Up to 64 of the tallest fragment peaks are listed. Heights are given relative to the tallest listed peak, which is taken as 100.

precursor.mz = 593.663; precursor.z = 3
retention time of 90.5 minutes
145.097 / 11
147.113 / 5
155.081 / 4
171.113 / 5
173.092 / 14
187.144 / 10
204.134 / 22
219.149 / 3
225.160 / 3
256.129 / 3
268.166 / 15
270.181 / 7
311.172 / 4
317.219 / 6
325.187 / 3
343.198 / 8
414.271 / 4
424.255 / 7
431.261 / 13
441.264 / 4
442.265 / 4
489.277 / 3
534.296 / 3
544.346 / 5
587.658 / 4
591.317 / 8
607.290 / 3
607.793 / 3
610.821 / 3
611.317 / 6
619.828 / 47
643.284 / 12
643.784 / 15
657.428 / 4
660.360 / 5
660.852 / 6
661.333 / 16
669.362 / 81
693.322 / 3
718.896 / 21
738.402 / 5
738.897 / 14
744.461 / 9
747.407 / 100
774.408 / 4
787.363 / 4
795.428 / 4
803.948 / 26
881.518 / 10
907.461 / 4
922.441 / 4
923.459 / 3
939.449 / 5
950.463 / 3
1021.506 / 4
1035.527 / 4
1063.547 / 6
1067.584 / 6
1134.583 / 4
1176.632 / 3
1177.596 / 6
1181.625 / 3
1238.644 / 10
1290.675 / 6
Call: ATIGVVGNGEHSLINIGK
Confidence in the match: confident, 99%
Alternative assignments: none
PTMs: none
Elemental formula: C77H131N23O25
Monoisotopic mass: 1777.9686 Da
Share of listed intensity explained: 79%
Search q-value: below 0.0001
Measured neutral mass: 1777.967 Da
Peaks accounted for: [(747.407, "y15²⁺"), (669.362, "y13²⁺"), (619.828, "y12²⁺"), (803.948, "y16²⁺"), (204.134, "y2"), (718.896, "y14²⁺"), (268.166, "b3-H2O"), (738.897, "y15-NH3²⁺"), (173.092, "b2"), (431.261, "y4"), (145.097, "a2"), (1238.644, "y12"), (881.518, "y8"), (744.461, "y7"), (591.317, "y11²⁺"), (343.198, "b4"), (270.181, "int(IGV)"), (424.255, "b5-H2O"), (660.852, "y13-NH3²⁺"), (317.219, "y3"), (1067.584, "y10"), (611.317, "y12-NH3²⁺"), (738.402, "y15-H2O²⁺"), (544.346, "y5"), (171.113, "int(IG)"), (147.113, "y1"), (660.360, "y13-H2O²⁺"), (442.265, "b5"), (1035.527, "b11"), (414.271, "a5"), (587.658, "parent-H2O³⁺"), (441.264, "y8²⁺"), (657.428, "y6"), (155.081, "b2-H2O"), (610.821, "y12-H2O²⁺"), (534.296, "y10²⁺"), (1181.625, "y11"), (325.187, "b4-H2O")]

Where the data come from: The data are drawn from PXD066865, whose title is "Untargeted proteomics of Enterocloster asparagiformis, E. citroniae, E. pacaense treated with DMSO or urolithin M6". The sample: material: cell lysate; treatment: vehicle (DMSO); time: 4 h. The sample was digested using trypsin. Mass spectrometer used: Orbitrap Fusion.